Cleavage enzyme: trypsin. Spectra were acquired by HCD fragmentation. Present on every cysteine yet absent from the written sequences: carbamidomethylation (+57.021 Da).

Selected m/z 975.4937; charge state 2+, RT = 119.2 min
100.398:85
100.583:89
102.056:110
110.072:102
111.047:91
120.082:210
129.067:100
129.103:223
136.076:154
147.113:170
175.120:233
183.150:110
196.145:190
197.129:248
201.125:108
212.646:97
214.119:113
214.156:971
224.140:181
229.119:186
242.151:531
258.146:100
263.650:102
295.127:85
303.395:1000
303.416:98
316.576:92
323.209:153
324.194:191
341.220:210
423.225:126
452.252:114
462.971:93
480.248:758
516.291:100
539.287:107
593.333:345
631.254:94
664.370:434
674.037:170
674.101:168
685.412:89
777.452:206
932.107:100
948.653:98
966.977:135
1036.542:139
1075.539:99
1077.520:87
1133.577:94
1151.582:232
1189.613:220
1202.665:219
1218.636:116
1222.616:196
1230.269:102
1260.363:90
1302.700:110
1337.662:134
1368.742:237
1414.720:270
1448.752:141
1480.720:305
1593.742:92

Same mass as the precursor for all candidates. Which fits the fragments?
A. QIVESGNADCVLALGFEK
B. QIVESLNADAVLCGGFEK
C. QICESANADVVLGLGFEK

It's A: QIVESGNADCVLALGFEK.

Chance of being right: 99%
Peak annotations:
y1 147.113
y3 423.225
y4 480.248
y5 593.333
y6 664.370
y7 777.452
y9 1036.542
y10 1151.582
y11 1222.616
y14 1480.720
b2 242.151
b3 341.220
y1-H2O 129.103
y2-H2O 258.146
y10-H2O 1133.577
b2-H2O 224.140
b3-H2O 323.209
b3-NH3 324.194
b4-H2O 452.252
b5-H2O 539.287
a2 214.156
precursor-NH3++ 966.977
int VE-CO 201.125
int VE 229.119
imm. E 102.056
imm. F 120.082